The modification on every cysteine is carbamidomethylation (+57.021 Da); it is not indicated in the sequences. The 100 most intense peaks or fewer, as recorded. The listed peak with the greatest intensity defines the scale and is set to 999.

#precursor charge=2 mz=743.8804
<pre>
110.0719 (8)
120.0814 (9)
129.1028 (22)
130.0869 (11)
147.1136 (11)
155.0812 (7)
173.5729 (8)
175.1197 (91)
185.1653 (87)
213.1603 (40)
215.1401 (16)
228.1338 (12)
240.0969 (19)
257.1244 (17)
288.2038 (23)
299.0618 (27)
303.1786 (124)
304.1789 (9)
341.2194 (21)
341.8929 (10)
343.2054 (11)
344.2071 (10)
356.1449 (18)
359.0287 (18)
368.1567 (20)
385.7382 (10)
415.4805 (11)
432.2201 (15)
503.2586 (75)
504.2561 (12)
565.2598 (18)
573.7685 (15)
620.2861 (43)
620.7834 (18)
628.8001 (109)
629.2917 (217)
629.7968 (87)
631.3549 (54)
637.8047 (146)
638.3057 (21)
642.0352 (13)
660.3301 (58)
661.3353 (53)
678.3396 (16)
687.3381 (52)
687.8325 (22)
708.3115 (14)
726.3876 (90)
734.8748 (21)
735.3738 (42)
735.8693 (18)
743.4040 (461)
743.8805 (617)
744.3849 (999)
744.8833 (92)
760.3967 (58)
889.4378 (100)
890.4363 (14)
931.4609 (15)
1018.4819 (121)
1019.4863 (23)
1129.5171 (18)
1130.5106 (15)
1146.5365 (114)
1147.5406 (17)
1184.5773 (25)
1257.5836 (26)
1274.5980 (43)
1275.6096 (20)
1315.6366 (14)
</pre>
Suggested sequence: LVQQEEEKAEQR [99%]
Error: +2.6 ppm; Protein match: Spliceosome associated factor 3, U4/U6 recycling protein (SART3, Q15020); Species: Homo sapiens
Labelled peaks:
prec^2 M+1	744.3849
prec^2	743.8805
y10-NH3^2	629.2917
y10^2	637.8047
y2	303.1786
y8	1018.4819
y9	1146.5365
y10-H2O^2	628.8001
y7	889.4378
prec^2 M+2	744.8833
y1	175.1197
y10-NH3^2 M+1	629.7968
a2	185.1653
y4	503.2586
y6	760.3967
y5	631.3549
y11^2	687.3381
y10	1274.5980
prec-NH3^2	735.3738
b2	213.1603
y10-NH3	1257.5836
b10	1184.5773
y8 M+1	1019.4863
prec-H2O^2	734.8748
b3	341.2194
y10^2 M+1	638.3057
y10 M+1	1275.6096
y9-NH3	1129.5171
y9-NH3^2	565.2598
prec-NH3^2 M+1	735.8693
int QQ	257.1244
y9 M+1	1147.5406
y11-H2O^2	678.3396
y9-NH3 M+1	1130.5106
y9^2	573.7685
y3	432.2201
y7 M+1	890.4363
int VQ	228.1338
y2 M+1	304.1789

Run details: The sample was prepared from Homo sapiens. Tandem mass spectra were obtained by HCD.